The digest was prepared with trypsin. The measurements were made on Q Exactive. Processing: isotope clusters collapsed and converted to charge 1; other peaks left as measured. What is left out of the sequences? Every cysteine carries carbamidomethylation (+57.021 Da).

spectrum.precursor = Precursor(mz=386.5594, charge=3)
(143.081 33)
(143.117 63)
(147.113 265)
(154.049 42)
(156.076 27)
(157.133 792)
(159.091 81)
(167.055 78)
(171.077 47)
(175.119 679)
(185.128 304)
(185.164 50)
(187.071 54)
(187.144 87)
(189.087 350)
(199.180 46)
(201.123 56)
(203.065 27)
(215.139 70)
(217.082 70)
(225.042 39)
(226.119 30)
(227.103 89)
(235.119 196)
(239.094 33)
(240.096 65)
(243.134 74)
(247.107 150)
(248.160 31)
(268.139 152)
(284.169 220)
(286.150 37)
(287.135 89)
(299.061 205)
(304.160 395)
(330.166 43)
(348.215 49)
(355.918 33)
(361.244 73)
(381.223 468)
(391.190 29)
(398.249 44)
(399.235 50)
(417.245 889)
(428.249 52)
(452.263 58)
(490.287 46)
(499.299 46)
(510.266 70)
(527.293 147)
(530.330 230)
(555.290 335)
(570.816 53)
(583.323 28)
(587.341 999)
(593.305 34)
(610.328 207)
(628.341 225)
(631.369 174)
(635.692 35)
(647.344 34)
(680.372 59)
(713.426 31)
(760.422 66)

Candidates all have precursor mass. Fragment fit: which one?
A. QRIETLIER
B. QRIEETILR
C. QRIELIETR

Candidate A. b and y ions matched to peaks: 9 for A, 5 for B and 5 for C.

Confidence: high, 99%
Interpreted peaks: {"175.119": "y1", "187.144": "internal-TL-28", "215.139": "internal-TL", "243.134": "internal-IE", "268.139": "b2-17", "286.150": "y2-18", "287.135": "y2-17", "304.160": "y2", "381.223": "b3-17", "398.249": "b3", "399.235": "y3-18", "417.245": "y3", "428.249": "y7-18^2", "499.299": "a4", "510.266": "b4-17", "527.293": "b4", "530.330": "y4", "610.328": "b5-18", "628.341": "b5", "631.369": "y5", "760.422": "y6"}